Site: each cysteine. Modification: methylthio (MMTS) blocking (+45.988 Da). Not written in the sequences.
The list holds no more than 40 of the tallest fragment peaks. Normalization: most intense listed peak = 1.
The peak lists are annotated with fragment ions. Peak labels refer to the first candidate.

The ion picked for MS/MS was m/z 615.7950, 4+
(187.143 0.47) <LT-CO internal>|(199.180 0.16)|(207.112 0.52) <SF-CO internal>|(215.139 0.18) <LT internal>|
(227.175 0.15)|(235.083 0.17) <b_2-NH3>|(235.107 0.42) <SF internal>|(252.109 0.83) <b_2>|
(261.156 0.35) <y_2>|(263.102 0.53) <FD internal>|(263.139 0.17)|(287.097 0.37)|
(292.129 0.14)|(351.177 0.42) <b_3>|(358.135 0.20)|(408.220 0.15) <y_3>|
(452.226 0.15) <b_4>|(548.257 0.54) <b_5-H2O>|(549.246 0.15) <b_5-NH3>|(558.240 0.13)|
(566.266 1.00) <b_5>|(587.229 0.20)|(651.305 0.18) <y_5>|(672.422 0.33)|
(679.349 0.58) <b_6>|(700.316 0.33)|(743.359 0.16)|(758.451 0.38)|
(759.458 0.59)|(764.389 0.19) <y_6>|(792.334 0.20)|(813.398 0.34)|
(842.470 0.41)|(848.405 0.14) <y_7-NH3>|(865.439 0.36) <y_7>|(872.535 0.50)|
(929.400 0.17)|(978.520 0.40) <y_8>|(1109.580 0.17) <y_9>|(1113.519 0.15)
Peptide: NHVTNISFDDAHMLTLNEFNK [firm, 99%]
Calculated mass: 2459.1540 Da; Error: -1.2 ppm; Intensity explained: 61%; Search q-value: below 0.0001; Taxon: Saccharomyces cerevisiae; Precursor neutral mass: 2459.151 Da

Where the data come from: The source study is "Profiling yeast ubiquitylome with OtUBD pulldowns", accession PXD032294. This sample is of Saccharomyces cerevisiae origin. Digestion protease: trypsin. The spectra were recorded on Q Exactive.